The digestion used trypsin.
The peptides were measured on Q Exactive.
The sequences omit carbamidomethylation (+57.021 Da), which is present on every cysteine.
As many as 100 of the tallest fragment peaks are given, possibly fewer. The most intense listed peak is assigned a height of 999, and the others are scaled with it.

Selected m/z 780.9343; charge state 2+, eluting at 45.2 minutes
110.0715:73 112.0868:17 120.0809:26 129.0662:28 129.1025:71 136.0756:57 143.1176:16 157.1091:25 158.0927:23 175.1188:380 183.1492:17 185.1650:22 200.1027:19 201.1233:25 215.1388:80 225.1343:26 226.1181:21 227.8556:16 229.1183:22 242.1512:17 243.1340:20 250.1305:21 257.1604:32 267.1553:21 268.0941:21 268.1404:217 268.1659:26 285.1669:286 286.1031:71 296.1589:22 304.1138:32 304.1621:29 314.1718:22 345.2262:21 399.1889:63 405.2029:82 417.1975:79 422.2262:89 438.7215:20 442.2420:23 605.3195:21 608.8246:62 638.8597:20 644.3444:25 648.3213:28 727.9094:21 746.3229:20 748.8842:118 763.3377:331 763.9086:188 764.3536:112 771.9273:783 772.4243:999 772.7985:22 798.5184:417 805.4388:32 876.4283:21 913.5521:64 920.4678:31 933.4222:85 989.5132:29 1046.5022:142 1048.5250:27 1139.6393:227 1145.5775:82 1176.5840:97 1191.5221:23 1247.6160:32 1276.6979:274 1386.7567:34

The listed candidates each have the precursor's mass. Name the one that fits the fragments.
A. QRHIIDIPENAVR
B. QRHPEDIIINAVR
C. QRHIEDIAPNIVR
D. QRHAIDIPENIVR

B fits best.

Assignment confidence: almost certain, 99%
Assignments: 175.12 = y1 | 345.23 = y3 | 798.52 = y7 | 913.55 = y8 | 1139.64 = y10 | 1276.70 = y11 | 638.86 = y11++ | 285.17 = b2 | 422.23 = b3 | 648.32 = b5 | 763.34 = b6 | 876.43 = b7 | 438.72 = b7++ | 989.51 = b8 | 608.82 = b10++ | 644.34 = b11++ | 1386.76 = b12 | 157.11 = y1-H2O | 158.09 = y1-NH3 | 257.16 = y2-NH3 | 442.24 = y4-NH3 | 267.16 = b2-H2O | 268.14 = b2-NH3 | 405.20 = b3-NH3 | 746.32 = b6-NH3 | 771.93 = prec-H2O++ | 772.42 = prec-NH3++ | 201.12 = internal-DI-CO | 229.12 = internal-DI | 110.07 = imm(H) | 112.09 = imm(R-NH3)